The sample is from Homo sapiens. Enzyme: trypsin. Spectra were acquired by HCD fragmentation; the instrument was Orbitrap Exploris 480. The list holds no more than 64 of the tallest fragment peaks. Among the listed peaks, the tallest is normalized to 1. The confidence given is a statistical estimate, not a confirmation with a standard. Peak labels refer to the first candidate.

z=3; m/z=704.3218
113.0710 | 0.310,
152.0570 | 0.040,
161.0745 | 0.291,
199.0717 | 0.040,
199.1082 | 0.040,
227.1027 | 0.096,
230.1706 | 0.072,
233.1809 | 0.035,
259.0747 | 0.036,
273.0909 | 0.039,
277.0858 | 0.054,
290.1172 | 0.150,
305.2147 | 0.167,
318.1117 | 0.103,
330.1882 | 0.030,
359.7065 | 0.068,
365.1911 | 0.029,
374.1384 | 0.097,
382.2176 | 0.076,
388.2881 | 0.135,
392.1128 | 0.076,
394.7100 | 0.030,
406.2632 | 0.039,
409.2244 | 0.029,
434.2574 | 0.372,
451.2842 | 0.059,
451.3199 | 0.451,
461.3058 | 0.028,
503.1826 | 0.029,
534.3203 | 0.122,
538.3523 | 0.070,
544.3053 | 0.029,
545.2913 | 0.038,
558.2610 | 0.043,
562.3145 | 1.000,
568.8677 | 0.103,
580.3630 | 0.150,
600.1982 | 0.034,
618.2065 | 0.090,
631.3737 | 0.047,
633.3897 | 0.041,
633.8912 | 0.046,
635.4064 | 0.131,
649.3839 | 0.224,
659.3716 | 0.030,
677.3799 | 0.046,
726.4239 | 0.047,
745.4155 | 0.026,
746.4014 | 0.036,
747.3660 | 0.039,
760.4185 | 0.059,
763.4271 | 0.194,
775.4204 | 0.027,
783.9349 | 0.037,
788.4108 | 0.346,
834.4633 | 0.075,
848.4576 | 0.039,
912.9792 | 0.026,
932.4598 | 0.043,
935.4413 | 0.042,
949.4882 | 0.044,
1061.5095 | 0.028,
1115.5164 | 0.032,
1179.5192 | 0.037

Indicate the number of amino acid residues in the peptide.
Residues: 12.

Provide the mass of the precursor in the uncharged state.
Take the m/z, subtract 1.00728, multiply what remains by 3, and you get 2109.944 Da.

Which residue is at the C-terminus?
Residue: lysine (K).

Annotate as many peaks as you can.
mz,ion
451.3199,y1 +K(+304.21)
580.3630,y2 +E
747.3660,y3 +S(+79.97)
434.2574,b1 +(+304.21)-E
562.3145,b2 +Q
659.3716,b3 +P
788.4108,b4 +E
935.4413,b5 +M(+15.99)
1179.5192,b7 +ED
649.3839,y3-98
763.4271,y4-98
382.2176,y4-98^2+
834.4633,y5-98
949.4882,y6-98
544.3053,b2-18
545.2913,b2-17
1115.5164,b7-64
406.2632,a1
534.3203,a2
631.3737,a3
760.4185,a4
199.1082,PE-28 internal
227.1027,PE internal
259.0747,EM(+15.99)-18 internal
277.0858,EM(+15.99) internal
374.1384,PEM(+15.99) internal
392.1128,M(+15.99)ED internal
503.1826,PEM(+15.99)E internal
618.2065,PEM(+15.99)ED internal
305.2147,cleaved tag

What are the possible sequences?
(+304.21)-EQPEM(+15.99)EDANS(+79.97)EK(+304.21) (secure)

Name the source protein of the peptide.
Serine/threonine-protein kinase PRP4 homolog (PRP4K, Q13523), residues 11 to 22.

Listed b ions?
b1, b2, b3, b4, b5 and b7.

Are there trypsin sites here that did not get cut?
None present.